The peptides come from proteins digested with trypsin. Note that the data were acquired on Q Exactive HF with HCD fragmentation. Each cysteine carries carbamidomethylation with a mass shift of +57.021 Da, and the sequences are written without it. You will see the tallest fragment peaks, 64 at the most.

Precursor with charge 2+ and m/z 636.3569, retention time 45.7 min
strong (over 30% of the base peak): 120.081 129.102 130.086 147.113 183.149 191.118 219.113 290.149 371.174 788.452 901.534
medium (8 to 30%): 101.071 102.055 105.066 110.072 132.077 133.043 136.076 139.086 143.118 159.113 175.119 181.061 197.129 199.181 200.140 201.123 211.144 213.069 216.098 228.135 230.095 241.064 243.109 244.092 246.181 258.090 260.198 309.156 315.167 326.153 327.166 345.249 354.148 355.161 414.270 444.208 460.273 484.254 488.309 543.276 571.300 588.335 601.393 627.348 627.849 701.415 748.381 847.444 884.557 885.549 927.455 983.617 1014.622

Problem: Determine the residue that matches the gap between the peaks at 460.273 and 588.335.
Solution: The spacing comes out at 128.062. That corresponds to glutamine (Q), residue mass 128.059.

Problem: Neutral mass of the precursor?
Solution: A neutral mass of 1270.699 Da follows from (m/z − 1.00728) × 2.

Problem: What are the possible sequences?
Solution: CPILSLQDVVK [secure]

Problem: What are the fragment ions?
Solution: 147.11: y1, 246.18: y2, 345.25: y3, 460.27: y4, 588.34: y5, 701.42: y6, 788.45: y7, 901.53: y8, 1014.62: y9, 258.09: b2, 371.17: b3, 484.25: b4, 571.30: b5, 927.46: b8, 129.10: y1-H2O, 130.09: y1-NH3, 133.04: a1, 230.10: a2, 627.35: precursor-H2O^2+, 627.85: precursor-NH3^2+, 444.21: SLQD internal, 101.07: imm Q